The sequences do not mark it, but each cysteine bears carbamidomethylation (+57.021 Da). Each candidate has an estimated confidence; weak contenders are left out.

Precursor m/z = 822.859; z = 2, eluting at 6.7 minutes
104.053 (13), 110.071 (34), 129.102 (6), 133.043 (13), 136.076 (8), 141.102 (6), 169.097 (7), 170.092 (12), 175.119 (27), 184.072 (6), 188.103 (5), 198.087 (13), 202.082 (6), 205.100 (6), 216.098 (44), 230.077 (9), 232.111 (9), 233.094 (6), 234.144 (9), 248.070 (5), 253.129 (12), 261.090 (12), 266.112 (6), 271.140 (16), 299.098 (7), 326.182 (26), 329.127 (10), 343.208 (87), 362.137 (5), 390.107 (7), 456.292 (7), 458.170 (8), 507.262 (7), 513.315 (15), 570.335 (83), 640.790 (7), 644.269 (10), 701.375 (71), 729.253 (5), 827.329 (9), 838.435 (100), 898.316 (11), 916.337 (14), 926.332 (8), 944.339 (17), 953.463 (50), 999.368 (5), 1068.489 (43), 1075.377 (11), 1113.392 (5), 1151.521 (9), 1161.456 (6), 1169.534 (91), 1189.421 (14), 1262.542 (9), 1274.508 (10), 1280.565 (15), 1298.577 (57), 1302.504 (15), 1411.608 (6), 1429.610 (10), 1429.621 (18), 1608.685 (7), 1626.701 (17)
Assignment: GGTMETDDHMGGIPAR
Posterior probability: 99%
Mods: none | Elemental formula: C65H105N21O25S2 | Theoretical neutral mass: 1643.7032 Da | Observed mass: 1643.703 Da | Stretches of unproven order: G1-T3, P14-A15
Matched peaks: imm(M) (104.053), imm(H) (110.071), int(PA-CO) (141.102), int(PA) (169.097), y1 (175.119), a3 (188.103), b3-H2O (198.087), int(TM-CO) (205.100), b3 (216.098), int(TM) (233.094), int(ME) (261.090), y3-NH3 (326.182), b4-H2O (329.127), y3 (343.208), int(TME) (362.137), y4 (456.292), b5-H2O (458.170), y5 (513.315), y6 (570.335), y12-H2O^2 (640.790), y7 (701.375), y8 (838.435), b9-H2O (926.332), b9 (944.339), y9 (953.463), y10 (1068.489), b10 (1075.377), y11-H2O (1151.521), y11 (1169.534), b12 (1189.421), a13 (1274.508), y12-H2O (1280.565), y12 (1298.577), b13 (1302.504), y13-H2O (1411.608), y13 (1429.621)

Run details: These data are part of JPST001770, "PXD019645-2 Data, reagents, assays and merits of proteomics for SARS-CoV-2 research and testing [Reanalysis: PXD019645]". Proteins were cut into peptides with trypsin. Data acquired on Orbitrap Fusion Lumos.